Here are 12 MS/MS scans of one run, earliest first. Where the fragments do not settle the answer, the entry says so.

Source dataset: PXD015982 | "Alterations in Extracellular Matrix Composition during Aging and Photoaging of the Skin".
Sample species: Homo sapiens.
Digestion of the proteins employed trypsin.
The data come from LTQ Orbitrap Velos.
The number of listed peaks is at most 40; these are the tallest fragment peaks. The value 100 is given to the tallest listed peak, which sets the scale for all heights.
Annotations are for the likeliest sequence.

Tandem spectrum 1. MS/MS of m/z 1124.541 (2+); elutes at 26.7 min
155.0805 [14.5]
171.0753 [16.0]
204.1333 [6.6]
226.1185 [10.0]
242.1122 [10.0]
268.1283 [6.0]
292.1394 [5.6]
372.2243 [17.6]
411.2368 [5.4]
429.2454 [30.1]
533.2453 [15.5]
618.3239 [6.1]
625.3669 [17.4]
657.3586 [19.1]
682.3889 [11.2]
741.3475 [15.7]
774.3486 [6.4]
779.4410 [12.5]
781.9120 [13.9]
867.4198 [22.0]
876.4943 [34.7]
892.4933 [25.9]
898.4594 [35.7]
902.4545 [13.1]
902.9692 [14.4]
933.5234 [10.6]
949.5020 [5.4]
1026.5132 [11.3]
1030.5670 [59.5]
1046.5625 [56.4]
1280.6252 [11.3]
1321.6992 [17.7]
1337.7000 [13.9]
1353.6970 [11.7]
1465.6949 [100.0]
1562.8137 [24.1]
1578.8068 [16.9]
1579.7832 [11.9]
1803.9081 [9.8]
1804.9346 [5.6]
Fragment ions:
y(2) 204.1333
y(4) 372.2243
y(5) 429.2454
y(7) 625.3669
y(8) 682.3889
y(9) 779.4410
y(10) 876.4943
y(11) 933.5234
y(12) 1030.5670
y(15) 1321.6992
y(18) 1562.8137
y(18)(2+) 781.9120
y(21) 1803.9081
y(21)(2+) 902.4545
internal-GAP 226.1185
internal-P(+15.99)GA 242.1122
internal-PGH 292.1394
internal-P(+15.99)GAPGH 533.2453
Peptide: GENGSP(+15.99)GAP(+15.99)GAPGHPGPPGPVGPAGK (confidence 15%); else GENGSP(+15.99)GAPGAPGHP(+15.99)GPPGPVGPAGK (confidence 10%); else GENGSP(+15.99)GAPGAP(+15.99)GHPGPPGPVGPAGK (confidence 10%)

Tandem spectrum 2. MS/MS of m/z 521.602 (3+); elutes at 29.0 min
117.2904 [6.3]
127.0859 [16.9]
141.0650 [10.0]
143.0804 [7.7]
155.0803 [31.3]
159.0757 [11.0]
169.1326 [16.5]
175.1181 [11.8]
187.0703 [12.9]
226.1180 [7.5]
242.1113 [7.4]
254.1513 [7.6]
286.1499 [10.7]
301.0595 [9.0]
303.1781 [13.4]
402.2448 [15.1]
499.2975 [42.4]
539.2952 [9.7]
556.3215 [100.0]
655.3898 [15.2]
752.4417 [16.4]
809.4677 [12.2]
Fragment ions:
y(1) 175.1181
y(3) 303.1781
y(4) 402.2448
y(5) 499.2975
y(6) 556.3215
y(7) 655.3898
y(8) 752.4417
y(9) 809.4677
b(2) 187.0703
y(3)-NH3 286.1499
y(6)-NH3 539.2952
a(2) 159.0757
internal-GP-CO 127.0859
internal-GP 155.0803
internal-AGP 226.1180
internal-GP(+15.99)A 242.1113
internal-GPV 254.1513
Peptide: GETGP(+15.99)AGPAGPVGPVGAR (confidence 35%); else GETGPAGP(+15.99)AGPVGPVGAR (confidence 35%)

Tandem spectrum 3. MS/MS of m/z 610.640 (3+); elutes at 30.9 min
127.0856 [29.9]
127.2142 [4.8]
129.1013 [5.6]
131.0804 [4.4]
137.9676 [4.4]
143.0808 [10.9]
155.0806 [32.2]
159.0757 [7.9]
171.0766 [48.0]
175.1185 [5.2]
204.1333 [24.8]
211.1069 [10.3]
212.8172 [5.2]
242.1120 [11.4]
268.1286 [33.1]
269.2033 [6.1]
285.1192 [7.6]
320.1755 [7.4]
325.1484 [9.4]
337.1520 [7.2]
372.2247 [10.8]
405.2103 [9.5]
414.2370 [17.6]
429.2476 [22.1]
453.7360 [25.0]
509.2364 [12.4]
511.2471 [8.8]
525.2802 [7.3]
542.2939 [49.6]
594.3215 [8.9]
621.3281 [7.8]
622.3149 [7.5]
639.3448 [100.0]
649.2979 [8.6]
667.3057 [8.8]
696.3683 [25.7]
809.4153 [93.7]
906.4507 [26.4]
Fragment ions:
y(2) 204.1333
y(4) 372.2247
y(5) 429.2476
y(6) 542.2939
y(7) 639.3448
y(7)(2+) 320.1755
y(8) 696.3683
y(9) 809.4153
y(9)(2+) 405.2103
y(10) 906.4507
y(10)(2+) 453.7360
b(2) 159.0757
b(8) 667.3057
y(1)-H2O 129.1013
y(7)-NH3 622.3149
b(8)-H2O 649.2979
a(2) 131.0804
internal-GP-CO 127.0856
internal-P(+15.99)G-CO 143.0808
internal-GP 155.0806
internal-P(+15.99)G 171.0766
internal-PP(+15.99) 211.1069
internal-GPS 242.1120
internal-GPP(+15.99) 268.1286
internal-GPP(+15.99)G 325.1484
internal-PP(+15.99)GPSG 509.2364
Peptide: TGPP(+15.99)GPSGISGPP(+15.99)GPP(+15.99)GPAGK (confidence 65%)

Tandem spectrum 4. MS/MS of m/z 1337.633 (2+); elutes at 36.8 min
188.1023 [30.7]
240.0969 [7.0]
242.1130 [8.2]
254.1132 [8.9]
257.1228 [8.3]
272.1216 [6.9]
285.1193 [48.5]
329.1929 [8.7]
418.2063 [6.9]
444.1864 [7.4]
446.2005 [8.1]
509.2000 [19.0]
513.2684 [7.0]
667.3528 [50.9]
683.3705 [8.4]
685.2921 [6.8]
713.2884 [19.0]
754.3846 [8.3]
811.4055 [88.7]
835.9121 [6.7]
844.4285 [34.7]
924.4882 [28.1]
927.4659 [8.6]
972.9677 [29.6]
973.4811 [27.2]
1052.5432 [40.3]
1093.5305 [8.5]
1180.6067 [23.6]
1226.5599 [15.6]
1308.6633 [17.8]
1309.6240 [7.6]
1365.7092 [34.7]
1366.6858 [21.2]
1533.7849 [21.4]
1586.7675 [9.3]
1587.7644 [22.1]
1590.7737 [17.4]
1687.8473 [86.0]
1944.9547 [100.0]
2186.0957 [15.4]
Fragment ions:
y(3) 329.1929
y(7) 667.3528
y(8) 754.3846
y(9) 811.4055
y(10) 924.4882
y(12) 1052.5432
y(13) 1180.6067
y(14) 1308.6633
y(17) 1533.7849
y(19) 1687.8473
y(19)(2+) 844.4285
y(22) 1944.9547
y(25)(2+) 1093.5305
y(19)-NH3(2+) 835.9121
b(8)-NH3 713.2884
internal-P(+15.99)GA 242.1130
internal-QQ 257.1228
internal-P(+15.99)GN 285.1193
Peptide: GFP(+15.99)GNP(+15.99)GAP(+15.99)GSPGPAGQQGAIGSP(+15.99)GPAGPR (confidence 55%); else GFP(+15.99)GNP(+15.99)GAP(+15.99)GSPGPAGQQGAIGSPGP(+15.99)AGPR (confidence 15%)

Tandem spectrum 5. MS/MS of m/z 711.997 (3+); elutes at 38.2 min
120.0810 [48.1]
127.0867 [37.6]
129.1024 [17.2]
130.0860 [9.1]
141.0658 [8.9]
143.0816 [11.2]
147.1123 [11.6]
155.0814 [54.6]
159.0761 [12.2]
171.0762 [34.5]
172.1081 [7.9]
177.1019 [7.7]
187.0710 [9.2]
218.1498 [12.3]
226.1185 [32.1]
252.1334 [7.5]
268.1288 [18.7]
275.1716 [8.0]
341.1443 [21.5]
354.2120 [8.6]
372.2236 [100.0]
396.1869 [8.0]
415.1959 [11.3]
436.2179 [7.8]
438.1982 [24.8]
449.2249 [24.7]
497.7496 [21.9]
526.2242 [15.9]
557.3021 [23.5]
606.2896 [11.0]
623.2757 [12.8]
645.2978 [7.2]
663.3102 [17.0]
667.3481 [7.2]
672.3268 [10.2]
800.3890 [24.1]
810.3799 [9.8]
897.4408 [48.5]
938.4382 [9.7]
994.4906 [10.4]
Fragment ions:
y(1) 147.1123
y(2) 218.1498
y(3) 275.1716
y(4) 372.2236
y(6) 557.3021
y(7) 672.3268
y(9) 800.3890
y(10) 897.4408
y(10)(2+) 449.2249
y(11) 994.4906
y(11)(2+) 497.7496
b(2) 187.0710
y(1)-H2O 129.1024
y(1)-NH3 130.0860
y(4)-H2O 354.2120
a(2) 159.0761
internal-GP-CO 127.0867
internal-P(+15.99)G-CO 143.0816
internal-GP 155.0814
internal-P(+15.99)G 171.0762
internal-QP 226.1185
internal-GPP 252.1334
internal-P(+15.99)GP 268.1288
internal-PGAD 341.1443
internal-P(+15.99)GPP(+15.99)G 438.1982
internal-PGADGQ 526.2242
F immonium 120.0810
Peptide: GEP(+15.99)GPP(+15.99)GP(+15.99)AGFAGPPGADGQPGAK (confidence 10%); else GEP(+15.99)GP(+15.99)P(+15.99)GPAGFAGPPGADGQPGAK (confidence 10%); else GEPGP(+15.99)P(+15.99)GP(+15.99)AGFAGPPGADGQPGAK (confidence 10%)

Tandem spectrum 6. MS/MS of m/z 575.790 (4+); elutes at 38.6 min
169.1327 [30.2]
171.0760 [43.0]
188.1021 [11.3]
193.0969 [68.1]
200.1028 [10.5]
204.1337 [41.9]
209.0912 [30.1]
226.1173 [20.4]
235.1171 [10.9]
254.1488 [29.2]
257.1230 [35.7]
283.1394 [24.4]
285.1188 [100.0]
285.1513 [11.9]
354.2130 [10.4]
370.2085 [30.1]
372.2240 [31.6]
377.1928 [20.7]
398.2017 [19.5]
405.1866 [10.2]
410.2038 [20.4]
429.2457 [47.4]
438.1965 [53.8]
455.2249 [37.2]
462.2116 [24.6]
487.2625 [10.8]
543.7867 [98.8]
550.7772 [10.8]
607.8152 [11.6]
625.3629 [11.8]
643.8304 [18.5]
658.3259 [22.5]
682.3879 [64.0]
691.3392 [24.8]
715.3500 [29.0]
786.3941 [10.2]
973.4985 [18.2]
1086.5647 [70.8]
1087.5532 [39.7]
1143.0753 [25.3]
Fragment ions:
y(2) 204.1337
y(4) 372.2240
y(5) 429.2457
y(7) 625.3629
y(8) 682.3879
y(11)(2+) 487.2625
y(12) 1086.5647
y(12)(2+) 543.7867
y(14)(2+) 607.8152
y(4)-H2O 354.2130
a(2) 193.0969
internal-GAA 200.1028
internal-GPA 226.1173
internal-GPV 254.1488
internal-GAAG 257.1230
internal-GPAG 283.1394
internal-P(+15.99)GN 285.1188
internal-P(+15.99)GNI 398.2017
internal-P(+15.99)GPH 405.1866
internal-P(+15.99)GNIG 455.2249
internal-P(+15.99)GPHG 462.2116
Peptide: GYP(+15.99)GNIGP(+15.99)VGAAGAP(+15.99)GPHGPVGPAGK (confidence 25%)

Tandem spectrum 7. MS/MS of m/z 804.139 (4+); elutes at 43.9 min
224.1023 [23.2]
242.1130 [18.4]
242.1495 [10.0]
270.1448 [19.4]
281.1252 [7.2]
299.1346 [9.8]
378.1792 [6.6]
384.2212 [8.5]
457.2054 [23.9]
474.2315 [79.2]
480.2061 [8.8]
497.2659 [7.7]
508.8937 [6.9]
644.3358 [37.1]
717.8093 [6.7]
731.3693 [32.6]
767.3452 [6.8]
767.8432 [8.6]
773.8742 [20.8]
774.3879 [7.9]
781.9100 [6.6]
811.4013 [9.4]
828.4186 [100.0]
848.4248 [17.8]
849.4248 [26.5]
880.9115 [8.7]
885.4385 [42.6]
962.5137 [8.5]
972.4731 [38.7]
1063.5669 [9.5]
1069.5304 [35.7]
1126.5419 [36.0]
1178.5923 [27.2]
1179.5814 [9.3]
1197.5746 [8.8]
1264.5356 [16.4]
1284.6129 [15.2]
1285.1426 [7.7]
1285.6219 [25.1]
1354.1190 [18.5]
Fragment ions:
y(4) 474.2315
y(6) 644.3358
y(7) 731.3693
y(8) 828.4186
y(9) 885.4385
y(10) 972.4731
y(11) 1069.5304
y(12) 1126.5419
y(13) 1197.5746
b(3) 242.1130
b(4) 299.1346
b(30)(2+) 1285.6219
y(4)-NH3 457.2054
y(8)-NH3 811.4013
y(13)-H2O 1179.5814
b(3)-H2O 224.1023
b(4)-H2O 281.1252
b(5)-H2O 378.1792
internal-P(+15.99)GV 270.1448
internal-PP(+15.99)GPD 480.2061
Peptide: GPSGPP(+15.99)GPDGNKGEP(+15.99)GVVGAVGTAGPSGPSGLP(+15.99)GER (confidence 30%)

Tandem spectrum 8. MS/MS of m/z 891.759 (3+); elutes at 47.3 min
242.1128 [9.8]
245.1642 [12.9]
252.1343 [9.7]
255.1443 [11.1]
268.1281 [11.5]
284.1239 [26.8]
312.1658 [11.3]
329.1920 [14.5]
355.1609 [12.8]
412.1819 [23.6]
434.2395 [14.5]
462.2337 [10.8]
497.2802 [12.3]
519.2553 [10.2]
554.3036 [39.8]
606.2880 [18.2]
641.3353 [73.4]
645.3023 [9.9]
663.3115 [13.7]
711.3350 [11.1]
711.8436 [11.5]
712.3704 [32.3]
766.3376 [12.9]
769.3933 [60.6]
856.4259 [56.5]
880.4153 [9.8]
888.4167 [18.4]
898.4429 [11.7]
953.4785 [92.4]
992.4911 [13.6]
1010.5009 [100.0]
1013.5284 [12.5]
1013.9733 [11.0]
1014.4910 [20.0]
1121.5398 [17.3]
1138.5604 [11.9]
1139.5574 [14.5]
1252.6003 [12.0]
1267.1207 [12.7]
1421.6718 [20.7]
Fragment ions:
y(3) 329.1920
y(5) 497.2802
y(6) 554.3036
y(7) 641.3353
y(8) 712.3704
y(9) 769.3933
y(10) 856.4259
y(11) 953.4785
y(12) 1010.5009
y(13) 1138.5604
y(16) 1421.6718
y(16)(2+) 711.3350
y(20)(2+) 888.4167
y(23)(2+) 1013.9733
b(5) 462.2337
b(10) 898.4429
b(14) 1252.6003
y(2)-NH3 255.1443
y(3)-NH3 312.1658
y(12)-H2O 992.4911
y(13)-NH3 1121.5398
a(5) 434.2395
internal-GSP 242.1128
internal-GPP 252.1343
internal-GPP(+15.99) 268.1281
internal-PGE 284.1239
internal-PP(+15.99)GS 355.1609
internal-PGEQ 412.1819
internal-PPGPP(+15.99)G 519.2553
y(13)+i 1139.5574
Peptide: GFSGLQGPPGPP(+15.99)GSPGEQGPSGASGPAGPR (confidence 25%)

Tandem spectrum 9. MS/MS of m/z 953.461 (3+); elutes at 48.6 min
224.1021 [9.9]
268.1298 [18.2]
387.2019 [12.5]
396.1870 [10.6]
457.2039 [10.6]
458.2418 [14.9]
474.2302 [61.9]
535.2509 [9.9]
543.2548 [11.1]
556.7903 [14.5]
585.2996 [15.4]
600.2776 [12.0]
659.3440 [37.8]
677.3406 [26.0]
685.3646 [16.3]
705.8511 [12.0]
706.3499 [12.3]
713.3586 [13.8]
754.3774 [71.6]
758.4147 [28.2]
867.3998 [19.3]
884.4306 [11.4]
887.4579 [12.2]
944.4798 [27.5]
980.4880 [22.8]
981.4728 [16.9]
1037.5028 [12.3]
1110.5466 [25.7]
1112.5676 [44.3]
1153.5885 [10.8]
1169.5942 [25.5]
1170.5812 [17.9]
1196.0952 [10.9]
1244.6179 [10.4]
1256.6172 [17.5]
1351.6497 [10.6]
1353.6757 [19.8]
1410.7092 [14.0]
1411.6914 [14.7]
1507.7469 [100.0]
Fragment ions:
y(4) 474.2302
y(6) 659.3440
y(7) 758.4147
y(8) 887.4579
y(9) 944.4798
y(11) 1112.5676
y(11)(2+) 556.7903
y(12) 1169.5942
y(12)(2+) 585.2996
y(13) 1256.6172
y(14) 1353.6757
y(14)(2+) 677.3406
y(15)(2+) 705.8511
y(16) 1507.7469
y(16)(2+) 754.3774
y(23)(2+) 1110.5466
y(4)-NH3 457.2039
internal-GPP(+15.99) 268.1298
internal-QGPP(+15.99) 396.1870
internal-PP(+15.99)GPP(+15.99)G 535.2509
internal-PP(+15.99)GFQ 543.2548
internal-PP(+15.99)GFQG 600.2776
y(15)(2+)+i 706.3499
Peptide: GEQGPP(+15.99)GPP(+15.99)GFQGLPGPSGPAGEVGKP(+15.99)GER (confidence 35%)

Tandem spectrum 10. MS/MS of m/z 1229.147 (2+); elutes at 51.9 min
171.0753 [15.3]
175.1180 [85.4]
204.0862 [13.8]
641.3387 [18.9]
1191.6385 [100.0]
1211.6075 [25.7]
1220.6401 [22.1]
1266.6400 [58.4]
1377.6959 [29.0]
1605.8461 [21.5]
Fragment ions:
y(1) 175.1180
y(7) 641.3387
y(13) 1191.6385
y(15) 1377.6959
b(14) 1266.6400
prec-NH3(2+) 1220.6401
internal-P(+15.99)G 171.0753
Peptide: GERGLP(+15.99)GVAGAVGEP(+15.99)GPLGIAGPP(+15.99)GAR (confidence 35%)

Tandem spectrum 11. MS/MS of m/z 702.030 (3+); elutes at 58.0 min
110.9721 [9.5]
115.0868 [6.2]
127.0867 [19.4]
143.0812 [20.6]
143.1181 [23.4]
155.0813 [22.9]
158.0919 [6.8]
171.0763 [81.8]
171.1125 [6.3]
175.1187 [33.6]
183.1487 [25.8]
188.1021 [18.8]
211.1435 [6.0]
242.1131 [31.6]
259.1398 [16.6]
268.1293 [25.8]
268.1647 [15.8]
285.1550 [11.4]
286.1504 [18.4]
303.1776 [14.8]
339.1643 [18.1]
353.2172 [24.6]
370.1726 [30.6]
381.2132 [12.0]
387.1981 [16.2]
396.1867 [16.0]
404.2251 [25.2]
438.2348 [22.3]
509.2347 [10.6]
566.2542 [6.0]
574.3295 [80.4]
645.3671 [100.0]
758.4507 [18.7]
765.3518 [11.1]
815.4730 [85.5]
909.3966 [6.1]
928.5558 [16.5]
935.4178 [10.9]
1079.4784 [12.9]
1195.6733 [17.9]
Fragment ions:
y(1) 175.1187
y(3) 303.1776
y(4) 404.2251
y(6) 574.3295
y(7) 645.3671
y(8) 758.4507
y(9) 815.4730
y(10) 928.5558
y(13) 1195.6733
b(3) 242.1131
b(5) 370.1726
b(11) 909.3966
b(13) 1079.4784
y(1)-NH3 158.0919
y(3)-NH3 286.1504
y(4)-NH3 387.1981
internal-PG-CO 127.0867
internal-GP(+15.99)-CO 143.0812
internal-LG-CO 143.1181
internal-PG 155.0813
internal-GP(+15.99) 171.0763
internal-LG 171.1125
internal-PL-CO 183.1487
internal-PL 211.1435
internal-P(+15.99)GP 268.1293
internal-GPL 268.1647
internal-AP(+15.99)GP 339.1643
internal-P(+15.99)GPL 381.2132
internal-P(+15.99)GPLG 438.2348
internal-P(+15.99)GAP(+15.99)GP 509.2347
Peptide: GSPGAQGP(+15.99)P(+15.99)GAP(+15.99)GPLGIAGITGAR (confidence 35%); else GSP(+15.99)GAQGPP(+15.99)GAP(+15.99)GPLGIAGITGAR (confidence 30%)

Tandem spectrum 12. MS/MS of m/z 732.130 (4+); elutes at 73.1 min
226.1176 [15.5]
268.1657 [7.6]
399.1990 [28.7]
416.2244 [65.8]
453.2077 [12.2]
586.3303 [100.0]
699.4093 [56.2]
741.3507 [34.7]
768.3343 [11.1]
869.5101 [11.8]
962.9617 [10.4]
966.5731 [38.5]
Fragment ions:
y(4) 416.2244
y(6) 586.3303
y(7) 699.4093
y(9) 869.5101
y(10) 966.5731
y(4)-NH3 399.1990
internal-PQ 226.1176
internal-PGI 268.1657
internal-P(+15.99)GPQG 453.2077
Peptide: GPSGEAGTAGPP(+15.99)GTP(+15.99)GPQGLLGAPGILGLPGSR (confidence 30%)